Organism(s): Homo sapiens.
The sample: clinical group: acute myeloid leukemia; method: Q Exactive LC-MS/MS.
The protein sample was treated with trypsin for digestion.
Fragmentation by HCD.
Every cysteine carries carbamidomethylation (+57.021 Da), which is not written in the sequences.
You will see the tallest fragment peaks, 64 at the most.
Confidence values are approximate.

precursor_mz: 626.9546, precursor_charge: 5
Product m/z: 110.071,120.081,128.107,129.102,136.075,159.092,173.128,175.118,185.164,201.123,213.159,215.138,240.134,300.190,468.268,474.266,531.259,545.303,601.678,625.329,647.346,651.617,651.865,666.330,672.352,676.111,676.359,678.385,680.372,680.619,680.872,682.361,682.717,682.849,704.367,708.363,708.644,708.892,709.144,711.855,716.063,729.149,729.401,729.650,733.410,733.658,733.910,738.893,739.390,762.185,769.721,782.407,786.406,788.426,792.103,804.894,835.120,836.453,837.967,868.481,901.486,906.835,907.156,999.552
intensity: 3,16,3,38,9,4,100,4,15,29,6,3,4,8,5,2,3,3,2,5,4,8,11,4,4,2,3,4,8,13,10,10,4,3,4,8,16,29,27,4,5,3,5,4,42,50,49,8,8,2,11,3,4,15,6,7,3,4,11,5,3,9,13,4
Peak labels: a2 173.128, b2 201.123, y14(2+) 788.426, y15(2+) 837.967, y12(2+) 682.361, imm(Y) 136.075, y24(3+) 906.835, y13(2+) iso1 739.390, y6 708.363, b3 300.190, y13(2+) 738.893, y21(3+) 792.103, y11(2+) 625.329, y23(3+) 868.481, y19(3+) 716.063, y8(2+) 468.268, y7 836.453, y1 175.118, y5 545.303, y4 474.266, y16(3+) 601.678
First choice: SLVLDTKDLTIEKVVINGQEVKYALGER
Certainty: 99%
Elemental formula: C139H236N36O45; Calculated mass: 3129.7285 Da; Precursor error: +2.6 ppm; Intensity explained: 36%; Bonds covered: 18 of 27; Species: Homo sapiens; Observed mass: 3129.737 Da; Stretches of unproven order: S1-L2, T6-K7, D8-L9, T10-E12, G18-E20, L25-E27